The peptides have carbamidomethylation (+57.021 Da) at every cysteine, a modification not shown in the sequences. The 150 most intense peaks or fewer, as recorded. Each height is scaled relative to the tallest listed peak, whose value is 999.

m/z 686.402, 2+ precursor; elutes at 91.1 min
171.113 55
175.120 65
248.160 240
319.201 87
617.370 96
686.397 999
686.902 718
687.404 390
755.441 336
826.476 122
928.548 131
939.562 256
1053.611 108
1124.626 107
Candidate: KLRLEDAINATK, probability 0.35; or KLRIEDALNATK, probability 0.35; or KLRLEDALNATK, probability 0.20
Precursor neutral mass: 1370.789 Da
Matched peaks (best match): y2 = 248.16, y3 = 319.20, y6 = 617.37, b6 = 755.44, b7 = 826.48, b8 = 939.56, b9 = 1053.61, b10 = 1124.63, precursor(2+) = 686.40, precursor(2+) 13C = 686.90, precursor(2+) 13C2 = 687.40

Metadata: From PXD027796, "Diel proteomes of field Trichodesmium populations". Sample conditions: organism: Trichodesmium; material: colonies of mixed morphology; setting: open ocean surface, subtropical Atlantic; extract: SDS protein extract, tryptic digest. Digestion was done with trypsin. The mass spectrometer was Q Exactive HF.